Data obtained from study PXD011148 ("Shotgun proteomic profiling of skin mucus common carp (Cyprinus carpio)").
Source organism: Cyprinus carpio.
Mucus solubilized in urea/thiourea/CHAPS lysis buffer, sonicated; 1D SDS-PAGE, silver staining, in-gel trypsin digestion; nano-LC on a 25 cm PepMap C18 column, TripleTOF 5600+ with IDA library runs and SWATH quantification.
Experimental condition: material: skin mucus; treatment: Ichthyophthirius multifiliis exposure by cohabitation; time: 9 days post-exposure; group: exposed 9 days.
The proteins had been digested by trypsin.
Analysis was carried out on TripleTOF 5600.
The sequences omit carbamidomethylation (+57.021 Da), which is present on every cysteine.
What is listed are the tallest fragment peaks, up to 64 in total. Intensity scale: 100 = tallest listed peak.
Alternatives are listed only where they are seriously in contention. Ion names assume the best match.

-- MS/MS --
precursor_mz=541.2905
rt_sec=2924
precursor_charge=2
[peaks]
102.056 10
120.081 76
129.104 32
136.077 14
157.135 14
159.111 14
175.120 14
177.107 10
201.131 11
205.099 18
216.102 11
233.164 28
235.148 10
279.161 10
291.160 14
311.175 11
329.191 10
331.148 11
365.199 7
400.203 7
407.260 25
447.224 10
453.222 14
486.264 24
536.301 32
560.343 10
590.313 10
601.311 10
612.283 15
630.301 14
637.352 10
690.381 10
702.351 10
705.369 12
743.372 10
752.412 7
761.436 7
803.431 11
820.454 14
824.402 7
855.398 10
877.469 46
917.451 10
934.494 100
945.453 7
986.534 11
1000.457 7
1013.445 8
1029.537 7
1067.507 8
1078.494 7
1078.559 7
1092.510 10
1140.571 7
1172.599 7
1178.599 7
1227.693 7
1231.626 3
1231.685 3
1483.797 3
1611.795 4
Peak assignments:
407.26,y3
536.30,y4
820.45,y7
877.47,y8
934.49,y9
205.10,b2
803.43,y7-NH3
917.45,b9-H2O
120.08,imm F
Best candidate: FGGGNIEFLK, 95%
Mods: none
Chemical formula: C51H76N12O14
Calculated mass: 1080.5604 Da
Explained intensity: 38%
Observed mass: 1080.566 Da